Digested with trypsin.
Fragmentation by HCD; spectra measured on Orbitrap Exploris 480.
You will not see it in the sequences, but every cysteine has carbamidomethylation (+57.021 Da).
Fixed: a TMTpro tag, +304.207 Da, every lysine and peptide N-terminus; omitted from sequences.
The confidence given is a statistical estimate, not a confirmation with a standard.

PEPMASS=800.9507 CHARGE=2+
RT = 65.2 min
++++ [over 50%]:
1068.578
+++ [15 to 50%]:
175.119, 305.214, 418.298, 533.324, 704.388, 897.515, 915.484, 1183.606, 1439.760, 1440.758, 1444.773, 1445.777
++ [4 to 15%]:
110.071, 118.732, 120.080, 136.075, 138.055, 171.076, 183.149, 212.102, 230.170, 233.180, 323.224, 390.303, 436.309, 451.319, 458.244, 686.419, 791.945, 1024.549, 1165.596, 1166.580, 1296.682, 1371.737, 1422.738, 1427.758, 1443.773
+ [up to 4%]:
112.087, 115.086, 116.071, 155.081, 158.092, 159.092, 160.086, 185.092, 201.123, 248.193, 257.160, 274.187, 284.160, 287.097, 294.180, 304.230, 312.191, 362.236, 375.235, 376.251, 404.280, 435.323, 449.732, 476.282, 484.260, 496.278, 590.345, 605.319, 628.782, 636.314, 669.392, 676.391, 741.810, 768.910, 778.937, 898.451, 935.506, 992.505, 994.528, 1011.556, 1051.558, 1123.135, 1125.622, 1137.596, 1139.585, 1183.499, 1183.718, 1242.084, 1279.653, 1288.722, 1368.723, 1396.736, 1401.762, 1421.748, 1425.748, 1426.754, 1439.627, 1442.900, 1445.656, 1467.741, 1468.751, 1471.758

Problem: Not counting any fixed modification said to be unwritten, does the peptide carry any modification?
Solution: Yes. Modification entry: deamidation on N2.

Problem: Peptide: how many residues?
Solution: A total of 12 residues.

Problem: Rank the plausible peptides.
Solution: IN[Deamidated]GNPNPITTVR (firm)

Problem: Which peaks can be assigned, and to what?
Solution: imm. R-NH3 112.087, y1-NH3 158.092, y1 175.119, internal TV 201.123, internal NP 212.102, y2-NH3 257.160, y2 274.187, internal N[Deamidated]GN 287.097, internal PIT-H2O 294.180, cleaved tag 305.214, internal PIT 312.191, y3 375.235, a1 390.303, b1 418.298, y4 476.282, b2 533.324, b3 590.345, y6-NH3 669.392, a4 676.391, y6 686.419, b4 704.388, prec-H2O^2 791.945, y8 897.515, b6-NH3 898.451, b6 915.484, b7-H2O 994.528, y9 1011.556, y10-NH3 1051.558, y10 1068.578, b8 1125.622, y11-H2O 1165.596, y11-NH3 1166.580, y11 1183.606

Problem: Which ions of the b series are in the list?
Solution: b1, b2, b3, b4, b6 and b8.

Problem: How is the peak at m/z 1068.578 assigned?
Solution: Ion y10 is the peak at m/z 1068.578: the last 10 residues (GNPNPITTVR), charge 1+.

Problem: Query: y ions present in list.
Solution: y1, y2, y3, y4, y6, y8, y9, y10 and y11.

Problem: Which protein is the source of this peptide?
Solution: Matrix-remodeling-associated protein 5 (MXRA5, Q9NR99), residues 2442 to 2453.